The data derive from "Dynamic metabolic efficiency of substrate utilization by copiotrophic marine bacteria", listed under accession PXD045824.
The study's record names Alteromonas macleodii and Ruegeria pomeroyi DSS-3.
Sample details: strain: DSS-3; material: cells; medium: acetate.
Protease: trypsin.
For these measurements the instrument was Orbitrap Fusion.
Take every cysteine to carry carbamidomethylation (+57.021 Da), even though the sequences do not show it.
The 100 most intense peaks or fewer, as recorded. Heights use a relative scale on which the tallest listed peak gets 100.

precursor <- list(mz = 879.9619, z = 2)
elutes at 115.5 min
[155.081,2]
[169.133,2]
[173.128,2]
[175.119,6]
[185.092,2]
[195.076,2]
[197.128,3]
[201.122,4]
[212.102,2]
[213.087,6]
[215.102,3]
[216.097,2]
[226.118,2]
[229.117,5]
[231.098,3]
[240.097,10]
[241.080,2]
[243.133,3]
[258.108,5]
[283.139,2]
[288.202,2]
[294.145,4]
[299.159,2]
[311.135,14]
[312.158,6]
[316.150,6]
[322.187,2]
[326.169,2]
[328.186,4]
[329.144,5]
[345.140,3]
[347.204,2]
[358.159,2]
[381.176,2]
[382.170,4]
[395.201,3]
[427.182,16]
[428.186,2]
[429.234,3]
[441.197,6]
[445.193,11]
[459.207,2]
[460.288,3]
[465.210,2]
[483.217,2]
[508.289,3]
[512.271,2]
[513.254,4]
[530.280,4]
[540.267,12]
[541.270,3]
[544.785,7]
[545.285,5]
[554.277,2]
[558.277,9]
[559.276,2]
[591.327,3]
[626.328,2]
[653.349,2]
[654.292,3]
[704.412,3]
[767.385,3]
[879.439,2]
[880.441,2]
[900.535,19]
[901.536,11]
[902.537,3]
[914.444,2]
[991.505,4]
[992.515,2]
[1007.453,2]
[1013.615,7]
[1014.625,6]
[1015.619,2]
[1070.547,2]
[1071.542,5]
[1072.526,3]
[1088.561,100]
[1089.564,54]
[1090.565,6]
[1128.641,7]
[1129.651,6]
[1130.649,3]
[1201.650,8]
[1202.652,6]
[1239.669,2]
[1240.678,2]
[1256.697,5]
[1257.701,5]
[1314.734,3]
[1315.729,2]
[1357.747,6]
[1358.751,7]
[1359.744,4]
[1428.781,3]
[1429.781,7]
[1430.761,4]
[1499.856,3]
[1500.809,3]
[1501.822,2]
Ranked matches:
1. ETVDLIPGSQFHLFR (confidence 99%)
PTMs: none | Chemical formula: C81H123N21O23 | Monoisotopic mass: 1757.9101 Da | Precursor mass error: -0.5 ppm | Explained intensity: 56% | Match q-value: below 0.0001 | From protein: 3-oxoadipate enol-lactone hydrolase (catD, Q5LKE7) | Residues: 220-234 | Species: Ruegeria pomeroyi | Observed mass: 1757.909 Da | Order not fixed by the main ion series: E1-T2, V3-D4, G8-L13
Peaks accounted for:
ion	m/z
PG internal	155.081
TV-CO internal	173.128
y1	175.119
TV internal	201.122
b2-H2O	213.087
VD internal	215.102
SQ internal	216.097
DL internal	229.117
b2	231.098
b3-H2O	312.158
TVD internal	316.150
y2	322.187
VDL internal	328.186
b4-H2O	427.182
b4-H2O isotope	428.186
TVDL internal	429.234
b4	445.193
a5	530.280
b5-H2O	540.267
b5-H2O isotope	541.270
y9^2+	544.785
FHLF internal	545.285
b5	558.277
b5 isotope	559.276
b6-H2O	653.349
y8	991.505
y8 isotope	992.515
y9-H2O	1070.547
y9-NH3	1071.542
y9	1088.561
y9 isotope	1089.564
y9 2nd isotope	1090.565
y10	1201.650
y10 isotope	1202.652
y11	1314.734
y11 isotope	1315.729
Likely interfering peptide: EQAATQDLPVLMLTAR (2+, m/z 878.97): b2 258.108, b3 329.144, y3 347.204, y4 460.288, y5 591.327, y6 704.412, y8 900.535, y9 1013.615, y10 1128.641, y11 1256.697, y12 1357.747, y13 1428.781